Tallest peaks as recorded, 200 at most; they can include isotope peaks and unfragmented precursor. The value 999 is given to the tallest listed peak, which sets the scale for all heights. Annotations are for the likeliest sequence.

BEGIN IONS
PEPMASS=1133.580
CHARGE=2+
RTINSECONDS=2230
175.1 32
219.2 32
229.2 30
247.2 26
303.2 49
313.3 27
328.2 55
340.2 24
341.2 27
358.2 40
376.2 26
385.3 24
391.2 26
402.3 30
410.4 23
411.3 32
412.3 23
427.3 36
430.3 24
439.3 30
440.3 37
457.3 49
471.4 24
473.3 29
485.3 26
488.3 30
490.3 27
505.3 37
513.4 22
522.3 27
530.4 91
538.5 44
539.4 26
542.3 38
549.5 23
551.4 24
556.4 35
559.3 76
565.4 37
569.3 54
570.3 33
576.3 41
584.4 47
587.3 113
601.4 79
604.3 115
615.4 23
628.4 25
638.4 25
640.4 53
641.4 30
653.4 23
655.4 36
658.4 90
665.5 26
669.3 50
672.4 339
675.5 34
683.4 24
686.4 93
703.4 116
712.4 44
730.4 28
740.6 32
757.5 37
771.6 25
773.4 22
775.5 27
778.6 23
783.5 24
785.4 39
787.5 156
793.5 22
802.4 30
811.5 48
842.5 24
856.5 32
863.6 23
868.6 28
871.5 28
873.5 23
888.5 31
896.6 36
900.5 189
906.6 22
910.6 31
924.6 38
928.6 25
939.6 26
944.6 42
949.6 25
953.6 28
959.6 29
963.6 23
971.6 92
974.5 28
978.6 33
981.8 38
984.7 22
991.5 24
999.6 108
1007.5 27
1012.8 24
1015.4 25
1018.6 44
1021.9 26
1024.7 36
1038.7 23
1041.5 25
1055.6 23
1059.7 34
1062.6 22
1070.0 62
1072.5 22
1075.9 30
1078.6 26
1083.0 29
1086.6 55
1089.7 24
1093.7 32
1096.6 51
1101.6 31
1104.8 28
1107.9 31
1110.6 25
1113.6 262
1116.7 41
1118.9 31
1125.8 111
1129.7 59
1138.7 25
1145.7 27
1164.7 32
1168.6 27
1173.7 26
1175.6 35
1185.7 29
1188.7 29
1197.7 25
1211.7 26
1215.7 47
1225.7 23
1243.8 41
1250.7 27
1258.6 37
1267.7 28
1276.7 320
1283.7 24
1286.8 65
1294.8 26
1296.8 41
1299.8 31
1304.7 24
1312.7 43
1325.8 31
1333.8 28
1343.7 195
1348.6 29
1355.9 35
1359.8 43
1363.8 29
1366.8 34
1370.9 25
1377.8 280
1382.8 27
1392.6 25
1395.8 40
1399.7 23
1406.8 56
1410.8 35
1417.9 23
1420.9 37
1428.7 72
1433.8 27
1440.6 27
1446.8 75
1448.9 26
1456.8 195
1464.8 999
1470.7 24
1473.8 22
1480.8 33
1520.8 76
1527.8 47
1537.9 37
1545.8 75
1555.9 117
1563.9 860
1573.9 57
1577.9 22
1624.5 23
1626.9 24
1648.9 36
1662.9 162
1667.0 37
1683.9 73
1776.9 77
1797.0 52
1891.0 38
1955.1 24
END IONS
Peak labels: 175.1 -> y1, 303.2 -> y3, 402.3 -> y4, 530.4 -> y6, 601.4 -> y7, 672.4 -> y8, 787.5 -> y9, 900.5 -> y10, 999.6 -> y11, 1113.6 -> y12, 1276.7 -> y13, 1377.8 -> y14, 1464.8 -> y15, 1563.9 -> y16, 1662.9 -> y17, 1891.0 -> y19, 247.2 -> b2, 376.2 -> b3, 490.3 -> b4, 604.3 -> b5, 703.4 -> b6, 802.4 -> b7, 1267.7 -> b11, 1366.8 -> b12, 385.3 -> y4-NH3, 584.4 -> y7-NH3, 655.4 -> y8-NH3, 1096.6 -> y12-NH3, 1359.8 -> y14-H2O, 1446.8 -> y15-H2O, 1545.8 -> y16-H2O, 358.2 -> b3-H2O, 587.3 -> b5-NH3, 686.4 -> b6-NH3, 785.4 -> b7-NH3, 871.5 -> b8-H2O, 1648.9 -> b15-NH3, 219.2 -> a2, 576.3 -> a5
Match: VFENNVVSTYNVLDAAGAVGAR
How sure: 99%
Next best: nothing close
Modified residues: none | Elemental formula: C99H156N28O33 | Cleavages seen: 18 of 21 | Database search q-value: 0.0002 | Stretches of unproven order: V1-F2, G17-A18, G20-A21

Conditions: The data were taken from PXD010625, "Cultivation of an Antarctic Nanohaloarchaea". The sample: run type: fraction series; organism: Candidatus Nanohaloarchaeum antarcticus with Halorubrum lacusprofundi (enrichment co-culture); material: cells (whole cell protein extract); extract: SDS-PAGE gel slice, in-gel trypsin digest; fraction: gel slice below 52 kDa. The protein sample was treated with trypsin for digestion. Mass spectrometer: Orbitrap Fusion Lumos. Low-resolution MS/MS; allow 0.5 m/z on fragment masses.